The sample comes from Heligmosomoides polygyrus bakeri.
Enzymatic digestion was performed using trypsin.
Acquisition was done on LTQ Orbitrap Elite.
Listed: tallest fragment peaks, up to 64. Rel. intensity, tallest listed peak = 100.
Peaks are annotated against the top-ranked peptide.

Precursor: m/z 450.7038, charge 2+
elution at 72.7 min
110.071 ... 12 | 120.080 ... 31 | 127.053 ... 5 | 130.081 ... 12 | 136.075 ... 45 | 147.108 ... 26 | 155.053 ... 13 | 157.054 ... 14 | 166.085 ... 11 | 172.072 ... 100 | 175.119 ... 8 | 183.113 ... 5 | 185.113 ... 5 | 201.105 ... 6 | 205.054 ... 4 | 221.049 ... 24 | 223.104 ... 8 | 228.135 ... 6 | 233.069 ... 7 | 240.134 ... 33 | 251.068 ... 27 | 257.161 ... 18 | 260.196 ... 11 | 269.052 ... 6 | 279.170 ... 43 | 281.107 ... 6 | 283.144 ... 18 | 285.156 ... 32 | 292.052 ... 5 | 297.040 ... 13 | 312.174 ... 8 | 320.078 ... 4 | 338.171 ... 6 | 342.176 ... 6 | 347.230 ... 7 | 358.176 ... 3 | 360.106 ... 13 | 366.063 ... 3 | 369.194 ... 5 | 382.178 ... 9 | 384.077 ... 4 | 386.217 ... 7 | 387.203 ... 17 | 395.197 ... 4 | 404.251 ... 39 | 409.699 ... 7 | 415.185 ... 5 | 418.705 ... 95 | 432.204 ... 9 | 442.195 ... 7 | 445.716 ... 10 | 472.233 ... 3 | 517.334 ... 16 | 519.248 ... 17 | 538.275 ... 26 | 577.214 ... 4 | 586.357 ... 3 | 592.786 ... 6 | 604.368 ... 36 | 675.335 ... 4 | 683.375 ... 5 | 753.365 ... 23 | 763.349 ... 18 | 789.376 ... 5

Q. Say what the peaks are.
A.
m/z 260.196: y2
m/z 297.040: b2
m/z 347.230: y3
m/z 366.063: b3-H2O
m/z 384.077: b3
m/z 404.251: y4
m/z 418.705: precursor-CH4SO²⁺
m/z 442.195: precursor-NH3²⁺
m/z 517.334: y5
m/z 577.214: b6-CH4SO
m/z 586.357: y6-H2O
m/z 604.368: y6
m/z 753.365: y7

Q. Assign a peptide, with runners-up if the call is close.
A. M(+15.99)C(+45.99)SIGSLK
Assignment confidence: confident

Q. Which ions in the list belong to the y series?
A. y2, y3, y4, y5, y6 and y7.

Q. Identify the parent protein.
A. Alarmin release inhibitor (ARI, A0A3P7XL18), residues 212 to 219 (other genes whose proteins hold it: 2).

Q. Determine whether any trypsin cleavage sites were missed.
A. No.